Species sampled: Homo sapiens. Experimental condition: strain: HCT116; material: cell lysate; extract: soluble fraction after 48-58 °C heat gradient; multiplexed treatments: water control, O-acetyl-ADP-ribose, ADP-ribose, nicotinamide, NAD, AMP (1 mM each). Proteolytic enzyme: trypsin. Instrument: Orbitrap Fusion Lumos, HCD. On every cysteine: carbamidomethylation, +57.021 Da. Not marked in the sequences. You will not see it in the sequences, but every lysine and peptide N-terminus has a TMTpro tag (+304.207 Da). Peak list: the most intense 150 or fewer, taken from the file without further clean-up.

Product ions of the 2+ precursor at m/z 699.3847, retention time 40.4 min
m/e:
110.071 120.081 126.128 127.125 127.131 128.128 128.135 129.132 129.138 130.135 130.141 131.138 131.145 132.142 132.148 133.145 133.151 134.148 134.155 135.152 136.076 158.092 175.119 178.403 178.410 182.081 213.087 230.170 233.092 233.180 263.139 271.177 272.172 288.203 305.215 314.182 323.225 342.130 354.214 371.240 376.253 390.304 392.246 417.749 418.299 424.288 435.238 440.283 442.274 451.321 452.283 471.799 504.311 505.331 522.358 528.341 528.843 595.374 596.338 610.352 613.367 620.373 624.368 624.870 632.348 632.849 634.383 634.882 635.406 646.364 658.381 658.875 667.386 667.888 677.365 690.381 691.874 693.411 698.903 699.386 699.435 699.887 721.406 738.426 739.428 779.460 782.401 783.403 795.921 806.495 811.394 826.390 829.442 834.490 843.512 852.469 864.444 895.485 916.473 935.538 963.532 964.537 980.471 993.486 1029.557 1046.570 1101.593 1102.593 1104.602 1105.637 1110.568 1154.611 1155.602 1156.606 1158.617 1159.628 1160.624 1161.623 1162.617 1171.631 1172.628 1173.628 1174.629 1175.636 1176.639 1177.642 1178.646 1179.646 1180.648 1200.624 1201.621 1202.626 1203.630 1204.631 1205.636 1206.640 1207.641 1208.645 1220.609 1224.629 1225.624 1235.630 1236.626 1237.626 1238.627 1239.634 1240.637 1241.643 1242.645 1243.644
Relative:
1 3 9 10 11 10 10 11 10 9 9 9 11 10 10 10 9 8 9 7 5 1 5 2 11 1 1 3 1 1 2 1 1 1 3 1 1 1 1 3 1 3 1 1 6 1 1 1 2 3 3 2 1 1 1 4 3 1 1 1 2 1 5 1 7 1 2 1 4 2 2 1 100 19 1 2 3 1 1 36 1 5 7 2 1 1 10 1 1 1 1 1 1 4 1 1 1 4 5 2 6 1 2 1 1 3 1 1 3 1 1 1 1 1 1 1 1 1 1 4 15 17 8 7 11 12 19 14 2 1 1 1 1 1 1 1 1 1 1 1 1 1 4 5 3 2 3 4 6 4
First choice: ISSELEM(ox)LR (0.90)
Chemical formula: C53[13C]7H105N13[15N]2O20S
Calculated monoisotopic mass: 1396.7557 Da
Intensity explained: 59%
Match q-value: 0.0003
Peak annotations: tag reporter 126.128; tag reporter 127.125; tag reporter 127.131; tag reporter 128.128; tag reporter 128.135; tag reporter 129.132; tag reporter 129.138; tag reporter 130.135; tag reporter 130.141; tag reporter 131.138; tag reporter 131.145; tag reporter 132.142; tag reporter 132.148; tag reporter 133.145; tag reporter 133.151; tag reporter 134.148; tag reporter 134.155; tag reporter 135.152; y1-NH3 158.092; y1 175.119; y2-NH3 271.177; y2 288.203; cleaved tag 305.215; y3-CH4SO 371.240; a1 390.304; b1 418.299; y3 435.238; b2 505.331; y5-CH4SO 613.367; parent-CH4SO^2 667.386; parent-CH4SO^2 13C 667.888; y5 677.365; parent-H2O^2 690.381; a4 693.411; parent^2 699.386; parent^2 13C 699.887; b4 721.406; a5 806.495; y7-CH4SO 829.442; b5 834.490; y8-CH4SO 916.473; a6 935.538; b6 963.532; b6 13C 964.537; y8 980.471; b7-CH4SO 1046.570; b7 1110.568; b8-H2O 1205.636; b8-H2O 13C 1206.640